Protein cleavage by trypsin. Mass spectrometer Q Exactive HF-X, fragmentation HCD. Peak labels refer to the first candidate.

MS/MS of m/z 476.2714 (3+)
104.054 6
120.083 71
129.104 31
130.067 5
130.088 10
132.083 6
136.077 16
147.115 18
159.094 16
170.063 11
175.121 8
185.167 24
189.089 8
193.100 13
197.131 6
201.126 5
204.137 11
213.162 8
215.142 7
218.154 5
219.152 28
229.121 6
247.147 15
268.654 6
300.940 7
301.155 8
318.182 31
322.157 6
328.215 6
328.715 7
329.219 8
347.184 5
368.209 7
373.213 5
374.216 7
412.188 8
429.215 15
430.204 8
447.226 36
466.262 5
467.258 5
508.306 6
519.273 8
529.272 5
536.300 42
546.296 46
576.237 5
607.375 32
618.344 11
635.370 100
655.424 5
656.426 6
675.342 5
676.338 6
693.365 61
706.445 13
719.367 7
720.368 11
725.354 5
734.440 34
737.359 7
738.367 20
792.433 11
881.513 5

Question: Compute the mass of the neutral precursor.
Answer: 1425.792 Da, where the mass equals 3 times (m/z − 1.00728).

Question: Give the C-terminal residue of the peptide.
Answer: It is lysine (K).

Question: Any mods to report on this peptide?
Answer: No, none to report.

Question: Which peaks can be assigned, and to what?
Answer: 120.083: immonium F, 129.104: y1-H2O, 130.088: y1-NH3, 147.115: y1, 201.126: VE-CO internal, 204.137: y2, 219.152: VF-CO internal, 229.121: VE internal, 247.147: VF internal, 268.654: b5(2+), 301.155: y3-NH3, 318.182: y3, 347.184: y6(2+), 368.209: b3, 429.215: y4-H2O, 447.226: y4, 508.306: a5, 519.273: b5-NH3, 529.272: y5-NH3, 536.300: b5, 546.296: y5, 607.375: a6, 618.344: b6-NH3, 635.370: b6, 676.338: y6-NH3, 693.365: y6, 706.445: a7, 734.440: b7, 792.433: y7, 881.513: b8

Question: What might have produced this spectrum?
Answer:
1. NPRPAVVFVENGK	0.99

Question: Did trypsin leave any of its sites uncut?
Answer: Zero missed sites.

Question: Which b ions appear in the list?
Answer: b3, b5, b6, b7 and b8.

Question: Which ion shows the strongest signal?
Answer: The ion at m/z 635.370 is b6, corresponding to the first 6 residues (NPRPAV), charge 1+.